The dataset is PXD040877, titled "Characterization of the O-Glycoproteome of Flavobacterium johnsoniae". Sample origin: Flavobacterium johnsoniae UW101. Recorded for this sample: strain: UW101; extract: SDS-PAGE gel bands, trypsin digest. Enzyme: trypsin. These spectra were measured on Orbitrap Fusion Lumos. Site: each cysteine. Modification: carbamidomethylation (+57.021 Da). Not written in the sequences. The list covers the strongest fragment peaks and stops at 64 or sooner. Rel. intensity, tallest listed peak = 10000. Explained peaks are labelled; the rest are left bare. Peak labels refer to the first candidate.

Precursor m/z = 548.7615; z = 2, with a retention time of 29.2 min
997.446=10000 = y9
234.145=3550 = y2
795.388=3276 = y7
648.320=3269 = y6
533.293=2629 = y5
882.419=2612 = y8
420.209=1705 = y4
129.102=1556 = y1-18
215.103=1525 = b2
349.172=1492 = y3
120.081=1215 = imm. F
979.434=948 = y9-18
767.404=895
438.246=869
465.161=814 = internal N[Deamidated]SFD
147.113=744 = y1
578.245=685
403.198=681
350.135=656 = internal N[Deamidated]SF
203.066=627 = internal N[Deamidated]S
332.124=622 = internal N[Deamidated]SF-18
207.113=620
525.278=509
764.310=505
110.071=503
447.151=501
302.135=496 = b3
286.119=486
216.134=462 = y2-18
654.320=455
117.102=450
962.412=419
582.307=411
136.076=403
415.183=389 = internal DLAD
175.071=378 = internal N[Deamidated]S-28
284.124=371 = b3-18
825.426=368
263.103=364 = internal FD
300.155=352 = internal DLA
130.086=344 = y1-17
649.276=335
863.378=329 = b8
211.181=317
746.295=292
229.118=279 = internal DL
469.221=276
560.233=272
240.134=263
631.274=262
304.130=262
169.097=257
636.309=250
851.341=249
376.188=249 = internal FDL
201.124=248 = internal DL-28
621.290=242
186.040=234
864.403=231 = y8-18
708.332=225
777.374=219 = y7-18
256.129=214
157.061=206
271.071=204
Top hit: VN[Deamidated]SFDLADSK (99%)
Modified residues: deamidation on N2; Formula: C47H73N11O19; Intensity explained: 76%; Backbone bonds with an ion: 9 of 9; Source protein: Hypothetical lipoprotein (Fjoh_0259, A5FNC9); Protein positions: 61-70; Organism: Flavobacterium johnsoniae; Neutral mass: 1095.508 Da; Stretches of unproven order: none